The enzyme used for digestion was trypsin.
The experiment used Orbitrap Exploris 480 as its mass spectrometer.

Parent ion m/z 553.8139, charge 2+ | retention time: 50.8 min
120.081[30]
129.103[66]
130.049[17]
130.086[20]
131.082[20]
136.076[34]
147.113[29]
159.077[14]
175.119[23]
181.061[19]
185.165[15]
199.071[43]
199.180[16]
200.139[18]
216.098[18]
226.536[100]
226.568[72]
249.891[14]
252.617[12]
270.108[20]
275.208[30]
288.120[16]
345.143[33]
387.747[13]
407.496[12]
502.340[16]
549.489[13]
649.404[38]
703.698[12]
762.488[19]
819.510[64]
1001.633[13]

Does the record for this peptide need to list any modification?
Yes, it bears acetylation on the N-terminus.

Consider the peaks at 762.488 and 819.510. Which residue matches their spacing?
The residue mass of glycine (G) is 57.021, which matches the gap of 57.022.

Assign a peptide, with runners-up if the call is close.
(ac)-SSAGLFNIKK 99%

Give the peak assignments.
y1 147.113, y2 275.208, y4 502.340, y5 649.404, y6 762.488, y7 819.510, b1 130.049, b3 288.120, b4 345.143, y1-18 129.103, y1-17 130.086, b2-18 199.071, b3-18 270.108, SA-28 internal 131.082, SA internal 159.077, SAG internal 216.098, imm F 120.081

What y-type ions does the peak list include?
y1, y2, y4, y5, y6 and y7.